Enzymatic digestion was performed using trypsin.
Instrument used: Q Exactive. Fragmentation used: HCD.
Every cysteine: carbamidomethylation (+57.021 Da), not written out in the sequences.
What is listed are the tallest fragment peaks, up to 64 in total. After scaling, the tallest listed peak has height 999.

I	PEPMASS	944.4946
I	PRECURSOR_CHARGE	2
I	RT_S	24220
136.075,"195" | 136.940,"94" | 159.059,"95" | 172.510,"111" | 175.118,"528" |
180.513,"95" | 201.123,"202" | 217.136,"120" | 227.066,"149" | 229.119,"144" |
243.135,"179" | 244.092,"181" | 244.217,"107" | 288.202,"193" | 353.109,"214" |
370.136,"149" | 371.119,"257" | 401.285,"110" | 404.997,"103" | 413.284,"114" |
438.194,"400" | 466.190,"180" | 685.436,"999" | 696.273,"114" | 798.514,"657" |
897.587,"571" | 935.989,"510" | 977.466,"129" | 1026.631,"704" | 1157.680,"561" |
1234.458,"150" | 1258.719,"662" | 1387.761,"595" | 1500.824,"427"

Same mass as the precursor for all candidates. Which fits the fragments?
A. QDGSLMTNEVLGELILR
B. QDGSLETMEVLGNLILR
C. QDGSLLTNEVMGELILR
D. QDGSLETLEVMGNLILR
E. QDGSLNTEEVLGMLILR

Answer: B

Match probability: 0.99
Peak annotations: y6 685.436 | y9 1026.631 | y11 1258.719 | y7 798.514 | y12 1387.761 | y8 897.587 | y10 1157.680 | y1 175.118 | prec-NH3++ 935.989 | y13 1500.824 | b4-NH3 371.119 | SL internal 201.123 | y2 288.202 | b2 244.092 | LE internal 243.135 | b2-NH3 227.066 | b4-H2O 370.136 | EV internal 229.119 | y3 401.285